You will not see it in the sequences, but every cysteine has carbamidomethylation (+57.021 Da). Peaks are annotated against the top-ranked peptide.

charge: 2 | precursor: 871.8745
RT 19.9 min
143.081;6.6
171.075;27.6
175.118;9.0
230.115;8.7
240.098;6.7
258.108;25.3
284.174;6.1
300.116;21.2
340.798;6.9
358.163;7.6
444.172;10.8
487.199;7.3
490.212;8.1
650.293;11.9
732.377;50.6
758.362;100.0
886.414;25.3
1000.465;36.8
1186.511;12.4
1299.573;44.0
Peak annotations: 175.12 is y1, 758.36 is y7, 886.41 is y9, 1000.47 is y10, 1186.51 is y12, 1299.57 is y13, 650.29 is y13 2+, 300.12 is b3, 444.17 is b5, 143.08 is int. P[Oxidation]G-CO, 171.08 is int. P[Oxidation]G, 240.10 is int. P[Oxidation]GS-H2O, 258.11 is int. P[Oxidation]GS, 487.20 is int. P[Oxidation]GQMG
Candidate: GEP[Oxidation]GSP[Oxidation]GENGAP[Oxidation]GQMGPR (very weak, 35%); else none of these (moderate, 65%)
Precursor neutral mass: 1741.734 Da

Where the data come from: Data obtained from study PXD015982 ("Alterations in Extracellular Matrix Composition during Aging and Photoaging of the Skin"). organism=Homo sapiens. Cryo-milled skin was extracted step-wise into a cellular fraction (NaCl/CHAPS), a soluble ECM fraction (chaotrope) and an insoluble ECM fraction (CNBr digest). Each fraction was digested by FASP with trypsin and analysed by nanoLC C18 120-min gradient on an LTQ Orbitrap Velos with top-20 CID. Experimental condition: material: skin, inner arm (sun-protected); extract: cellular fraction (NaCl/CHAPS). Digested with trypsin. The experiment used LTQ Orbitrap Velos as its mass spectrometer.